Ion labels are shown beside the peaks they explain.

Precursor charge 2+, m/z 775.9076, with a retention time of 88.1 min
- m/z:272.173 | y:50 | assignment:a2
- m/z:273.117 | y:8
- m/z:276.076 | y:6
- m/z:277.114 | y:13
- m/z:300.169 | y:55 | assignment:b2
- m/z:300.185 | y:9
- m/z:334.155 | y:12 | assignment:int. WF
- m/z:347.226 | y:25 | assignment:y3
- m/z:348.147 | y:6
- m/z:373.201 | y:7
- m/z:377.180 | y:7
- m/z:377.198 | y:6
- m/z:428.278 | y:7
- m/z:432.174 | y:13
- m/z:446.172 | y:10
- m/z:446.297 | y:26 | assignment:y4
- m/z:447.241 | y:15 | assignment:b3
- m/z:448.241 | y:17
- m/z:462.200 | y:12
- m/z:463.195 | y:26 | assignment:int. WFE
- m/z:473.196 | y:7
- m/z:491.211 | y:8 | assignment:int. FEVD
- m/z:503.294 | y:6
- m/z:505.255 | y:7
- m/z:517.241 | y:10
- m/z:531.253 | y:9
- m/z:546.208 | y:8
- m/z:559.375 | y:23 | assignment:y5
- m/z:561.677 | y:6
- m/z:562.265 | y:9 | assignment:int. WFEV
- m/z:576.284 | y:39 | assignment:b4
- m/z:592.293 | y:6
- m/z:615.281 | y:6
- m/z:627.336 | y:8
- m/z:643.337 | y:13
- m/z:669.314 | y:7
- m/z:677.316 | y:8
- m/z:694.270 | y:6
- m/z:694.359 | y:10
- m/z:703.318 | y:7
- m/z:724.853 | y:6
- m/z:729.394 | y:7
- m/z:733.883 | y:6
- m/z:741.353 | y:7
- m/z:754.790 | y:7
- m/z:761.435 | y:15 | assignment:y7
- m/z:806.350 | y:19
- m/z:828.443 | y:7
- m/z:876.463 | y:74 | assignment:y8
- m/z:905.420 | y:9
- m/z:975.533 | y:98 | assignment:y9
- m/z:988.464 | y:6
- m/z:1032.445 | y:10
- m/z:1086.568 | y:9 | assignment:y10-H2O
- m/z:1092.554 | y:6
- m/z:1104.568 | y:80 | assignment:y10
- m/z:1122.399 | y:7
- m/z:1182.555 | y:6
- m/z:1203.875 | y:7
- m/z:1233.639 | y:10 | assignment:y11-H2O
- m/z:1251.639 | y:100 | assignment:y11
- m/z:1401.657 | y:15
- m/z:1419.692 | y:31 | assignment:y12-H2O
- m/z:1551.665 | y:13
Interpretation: LWFEVDSDIVSLK, almost certain, 99%
Mods: none
Calculated monoisotopic mass: 1549.8028 Da
Explained intensity: 65%
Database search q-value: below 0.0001
From protein: Low-density lipoprotein receptor-related protein 2-like isoform X2 (LOC113072713, A0A6P6MYQ4)
Location: 1104-1116
Precursor neutral mass: 1549.801 Da

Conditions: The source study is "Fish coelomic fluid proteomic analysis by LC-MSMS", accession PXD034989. Digest: trypsin. Spectrometer: timsTOF Pro.